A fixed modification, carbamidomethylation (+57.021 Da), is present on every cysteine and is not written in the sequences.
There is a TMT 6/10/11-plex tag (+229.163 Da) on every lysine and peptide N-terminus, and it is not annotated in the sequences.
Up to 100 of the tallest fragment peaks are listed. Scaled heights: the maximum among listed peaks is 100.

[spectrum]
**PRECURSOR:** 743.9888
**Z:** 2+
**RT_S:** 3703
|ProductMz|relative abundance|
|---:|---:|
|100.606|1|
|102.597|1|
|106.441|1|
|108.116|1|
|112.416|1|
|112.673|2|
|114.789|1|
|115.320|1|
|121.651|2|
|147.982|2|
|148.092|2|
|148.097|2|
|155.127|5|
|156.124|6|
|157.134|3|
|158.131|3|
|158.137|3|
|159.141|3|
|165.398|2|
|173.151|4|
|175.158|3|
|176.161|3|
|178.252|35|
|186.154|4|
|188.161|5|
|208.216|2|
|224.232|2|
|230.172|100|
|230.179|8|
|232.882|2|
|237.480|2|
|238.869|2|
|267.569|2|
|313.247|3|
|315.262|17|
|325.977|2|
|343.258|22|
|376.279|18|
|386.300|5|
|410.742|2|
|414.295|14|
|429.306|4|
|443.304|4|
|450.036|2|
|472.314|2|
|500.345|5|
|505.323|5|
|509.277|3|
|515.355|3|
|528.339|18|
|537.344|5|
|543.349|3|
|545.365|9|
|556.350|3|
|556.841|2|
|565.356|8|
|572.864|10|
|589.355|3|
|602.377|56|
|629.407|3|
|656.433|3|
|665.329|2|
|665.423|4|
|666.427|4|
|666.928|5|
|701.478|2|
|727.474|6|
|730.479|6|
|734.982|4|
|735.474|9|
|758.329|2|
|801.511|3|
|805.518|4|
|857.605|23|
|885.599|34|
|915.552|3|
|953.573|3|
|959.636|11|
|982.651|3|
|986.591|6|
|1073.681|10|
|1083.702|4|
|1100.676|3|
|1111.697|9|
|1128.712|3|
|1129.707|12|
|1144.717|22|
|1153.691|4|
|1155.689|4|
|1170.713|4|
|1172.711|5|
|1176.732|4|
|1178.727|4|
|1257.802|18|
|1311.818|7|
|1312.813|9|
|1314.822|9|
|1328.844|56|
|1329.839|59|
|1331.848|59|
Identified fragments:
  376.279 y1 +K
  505.323 y2 +Q(deam)
  602.377 y3 +P
  959.636 y4 +K
  1073.681 y5 +N
  537.344 y5++
  1144.717 y6 +A
  572.864 y6++
  343.258 b1 +L
  414.295 b2 +A
  528.339 b3 +N
  885.599 b4 +K
  443.304 b4++
  982.651 b5 +P
  1111.697 b6 +Q(deam)
  556.350 b6++
  315.262 a1
  386.300 a2
  500.345 a3
  857.605 a4
  1083.702 a6
  734.982 precursor-H2O++
  735.474 precursor-NH3++
  543.349 ANK internal
  230.172 intact tag
Leading candidate: LANKPQ(deam)K (very strong, 99%)
PTMs: deamidation on Q6; Elemental formula: C59[13C]12H122N13[15N]3O17; Backbone bonds with an ion: 6 of 6; Protein match: Large ribosomal subunit protein uL3 (rplC, Q250N2); Protein positions: 63-69; Taxon: Desulfitobacterium hafniense; Neutral mass: 1485.963 Da

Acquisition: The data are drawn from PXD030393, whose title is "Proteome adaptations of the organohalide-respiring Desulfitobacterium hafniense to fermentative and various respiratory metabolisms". The sample is from Desulfitobacterium hafniense DCB-2. Recorded for this sample: strain: DCB-2; material: cells; extract: OFF-Gel peptide fraction; fraction: 11. Digestion: trypsin. Instrument: Orbitrap Fusion Lumos, HCD.